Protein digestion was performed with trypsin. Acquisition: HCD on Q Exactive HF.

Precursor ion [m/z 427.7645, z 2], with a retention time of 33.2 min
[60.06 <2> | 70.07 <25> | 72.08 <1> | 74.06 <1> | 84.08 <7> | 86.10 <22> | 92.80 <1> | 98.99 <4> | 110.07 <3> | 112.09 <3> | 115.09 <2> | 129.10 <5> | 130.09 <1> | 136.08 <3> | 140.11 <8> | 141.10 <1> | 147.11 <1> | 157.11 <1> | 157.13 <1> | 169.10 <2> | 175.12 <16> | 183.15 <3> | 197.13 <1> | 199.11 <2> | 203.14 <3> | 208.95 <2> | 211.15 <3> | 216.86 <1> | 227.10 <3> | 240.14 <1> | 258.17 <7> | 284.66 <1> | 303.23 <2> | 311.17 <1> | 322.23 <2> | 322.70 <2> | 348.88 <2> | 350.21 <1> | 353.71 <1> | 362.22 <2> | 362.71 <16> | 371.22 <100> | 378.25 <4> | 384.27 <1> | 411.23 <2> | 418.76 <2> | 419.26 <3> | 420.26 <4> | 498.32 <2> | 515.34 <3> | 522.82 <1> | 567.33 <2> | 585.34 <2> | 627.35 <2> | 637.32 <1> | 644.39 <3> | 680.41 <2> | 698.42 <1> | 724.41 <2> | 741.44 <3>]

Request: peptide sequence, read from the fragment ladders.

In neutral form, the 2+ precursor at m/z 427.7645 has a mass of 853.514 Da.

The y-ion series, read from the C-terminus, with a start of 19.018 (water plus a proton):
y1 175.12: +156.10 = R
y? 515.34: +340.22 = residues left unassigned
y? 644.39: +129.05 = E
y? 741.44: +97.05 = P
Difference between MH+ and the last y ion: 113.08 = L/I

b-ion series, N-terminus onward, starting at 1.007 (a proton):
b2 211.15: +210.14 = a gap (could be L/I + P, in either order)
b4 411.23: +200.08 = a gap (could be A + E, or C + P, in either order)
b6 680.41: +269.18 = a gap (could be L/I + R, in either order)
Delta (MH+ - H2O - last b): 156.10 = R

Across the two ladders, b 411.23 to the complement of y 515.34: 71.04 = A

Sequence with mass gaps: LPEA[269.18 Da]R. L stands for leucine or isoleucine, which have the same mass.

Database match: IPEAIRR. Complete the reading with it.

269.18: IR, 269.185 by calculation
Peptide mass: 853.513 Da (calculated).

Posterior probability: 85%
Other contenders: IPEALRR (prob. 10%)
Fragment matches, taking the likeliest candidate: {"175.12": "y1", "515.34": "y4", "258.17": "y4 2+", "644.39": "y5", "322.70": "y5 2+", "741.44": "y6", "371.22": "y6 2+", "211.15": "b2", "411.23": "b4", "680.41": "b6", "157.11": "y1-H2O", "627.35": "y5-NH3", "724.41": "y6-NH3", "362.22": "y6-H2O 2+", "362.71": "y6-NH3 2+", "183.15": "a2", "418.76": "precursor-H2O 2+", "419.26": "precursor-NH3 2+", "199.11": "int. PE-CO", "227.10": "int. PE", "567.33": "int. PEAIR", "70.07": "P immonium", "86.10": "L/I immonium", "112.09": "R-NH3 immonium"}